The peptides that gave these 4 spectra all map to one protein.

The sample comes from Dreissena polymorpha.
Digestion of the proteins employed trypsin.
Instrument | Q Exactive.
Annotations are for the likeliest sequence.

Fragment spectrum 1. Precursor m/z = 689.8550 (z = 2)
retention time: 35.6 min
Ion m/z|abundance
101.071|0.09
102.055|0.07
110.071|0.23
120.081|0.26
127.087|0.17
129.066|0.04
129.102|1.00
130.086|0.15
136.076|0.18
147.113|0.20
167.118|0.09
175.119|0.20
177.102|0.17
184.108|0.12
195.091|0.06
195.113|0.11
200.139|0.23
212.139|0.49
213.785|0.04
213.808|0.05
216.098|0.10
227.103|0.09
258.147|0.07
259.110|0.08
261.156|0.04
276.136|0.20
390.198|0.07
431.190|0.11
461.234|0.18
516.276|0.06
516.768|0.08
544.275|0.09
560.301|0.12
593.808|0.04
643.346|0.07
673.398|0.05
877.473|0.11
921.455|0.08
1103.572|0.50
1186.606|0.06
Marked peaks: 147.113 (y1) | 390.198 (y3) | 461.234 (y4) | 560.301 (y5) | 673.398 (y6) | 877.473 (y8) | 276.136 (b2) | 1103.572 (b10) | 129.102 (y1-H2O) | 130.086 (y1-NH3) | 258.147 (y2-H2O) | 1186.606 (y11-CH4SO) | 212.139 (b2-CH4SO) | 259.110 (b2-NH3) | 431.190 (internal PEGF) | 544.275 (internal PEGFL) | 643.346 (internal PEGFLV) | 102.055 (Imm-E) | 120.081 (Imm-F)
Potential peptides:
  KM(ox)PEGFLVANEK (confidence 99%)

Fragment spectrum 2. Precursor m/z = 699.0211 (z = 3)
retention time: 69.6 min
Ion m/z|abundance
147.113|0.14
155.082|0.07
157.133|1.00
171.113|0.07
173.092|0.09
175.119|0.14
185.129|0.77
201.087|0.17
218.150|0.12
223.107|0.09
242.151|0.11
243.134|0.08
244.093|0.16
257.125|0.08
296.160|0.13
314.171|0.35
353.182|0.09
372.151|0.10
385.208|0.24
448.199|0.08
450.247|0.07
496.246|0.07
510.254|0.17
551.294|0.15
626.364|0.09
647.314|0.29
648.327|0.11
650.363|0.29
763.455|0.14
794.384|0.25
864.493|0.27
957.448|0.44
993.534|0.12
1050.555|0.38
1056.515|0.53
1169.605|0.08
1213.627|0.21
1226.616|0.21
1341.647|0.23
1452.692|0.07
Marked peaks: 147.113 (y1) | 218.150 (y2) | 510.254 (y4) | 647.314 (y5) | 794.384 (y6) | 957.448 (y7) | 1056.515 (y8) | 1169.605 (y9) | 1226.616 (y10) | 1341.647 (y11) | 185.129 (b2) | 314.171 (b3) | 385.208 (b4) | 1452.692 (y12-NH3) | 296.160 (b3-H2O) | 157.133 (a2) | 171.113 (internal LG) | 173.092 (internal EA-CO) | 201.087 (internal EA) | 242.151 (internal ALG) | 243.134 (internal LE) | 244.093 (internal QD) | 257.125 (internal GAQ) | 372.151 (internal GAQD) | 448.199 (internal YFH)
Potential peptides:
  ALEALGAQDGIVYFHYEAK (confidence 99%)

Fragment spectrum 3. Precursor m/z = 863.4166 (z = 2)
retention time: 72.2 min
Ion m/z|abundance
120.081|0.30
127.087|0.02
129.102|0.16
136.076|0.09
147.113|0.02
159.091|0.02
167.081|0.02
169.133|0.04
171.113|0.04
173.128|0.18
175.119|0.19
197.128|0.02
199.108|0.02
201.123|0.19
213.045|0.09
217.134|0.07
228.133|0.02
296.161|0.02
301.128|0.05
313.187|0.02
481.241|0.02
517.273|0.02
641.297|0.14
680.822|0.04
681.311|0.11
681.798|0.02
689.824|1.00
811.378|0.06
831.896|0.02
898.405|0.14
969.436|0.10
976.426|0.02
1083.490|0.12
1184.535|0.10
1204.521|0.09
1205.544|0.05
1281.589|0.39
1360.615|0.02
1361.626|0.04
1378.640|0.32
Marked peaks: 175.119 (y1) | 517.273 (y4) | 811.378 (y6) | 898.405 (y7) | 969.436 (y8) | 1083.490 (y9) | 1184.535 (y10) | 1281.589 (y11) | 641.297 (y11²⁺) | 1378.640 (y12) | 689.824 (y12²⁺) | 201.123 (b2) | 1361.626 (y12-NH3) | 680.822 (y12-H2O²⁺) | 681.311 (y12-NH3²⁺) | 173.128 (a2) | 171.113 (internal PT-CO) | 199.108 (internal PT) | 228.133 (internal NL) | 296.161 (internal PPT) | 481.241 (internal PPTNA) | 120.081 (Imm-F) | 136.076 (Imm-Y)
Potential peptides:
  SLFPPTNASMYNLDR (confidence 99%)

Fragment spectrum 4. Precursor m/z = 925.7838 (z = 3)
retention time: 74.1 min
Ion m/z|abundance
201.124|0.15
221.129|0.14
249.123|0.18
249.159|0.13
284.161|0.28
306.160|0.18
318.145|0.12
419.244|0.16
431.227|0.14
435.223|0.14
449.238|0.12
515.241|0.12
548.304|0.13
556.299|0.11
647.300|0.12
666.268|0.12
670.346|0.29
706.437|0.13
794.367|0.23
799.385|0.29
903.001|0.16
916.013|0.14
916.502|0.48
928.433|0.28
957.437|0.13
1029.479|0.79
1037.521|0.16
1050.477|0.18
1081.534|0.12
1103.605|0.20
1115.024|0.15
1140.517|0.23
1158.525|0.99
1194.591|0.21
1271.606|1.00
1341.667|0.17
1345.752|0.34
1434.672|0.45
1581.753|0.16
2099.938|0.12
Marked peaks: 306.160 (y2) | 419.244 (y3) | 556.299 (y4) | 670.346 (y5) | 799.385 (y6) | 928.433 (y7) | 1029.479 (y8) | 515.241 (y8²⁺) | 1158.525 (y9) | 1271.606 (y10) | 1434.672 (y11) | 1581.753 (y12) | 2099.938 (y16) | 1050.477 (y16²⁺) | 201.124 (b2) | 449.238 (b4) | 548.304 (b5) | 1194.591 (b10) | 1341.667 (b11) | 1140.517 (y9-H2O) | 284.161 (b3-H2O) | 431.227 (b4-H2O) | 221.129 (internal TF-CO) | 249.123 (internal TF) | 435.223 (internal STFV) | 666.268 (internal PC(cam)FNF)
Potential peptides:
  LSTFVKPC(cam)FNFYLETEENHLMR (confidence 99%)

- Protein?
  SAM-dependent MTase RsmB/NOP-type domain-containing protein (DPMN_169396, A0A9D4IC68).

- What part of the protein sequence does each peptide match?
  KMPEGFLVANEK (201-212), SLFPPTNASMYNLDR (383-397), ALEALGAQDGIVYFHYEAK (647-665), LSTFVKPCFNFYLETEENHLMR (682-703).

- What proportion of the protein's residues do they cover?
  covered=68; length=721 residues; coverage=9%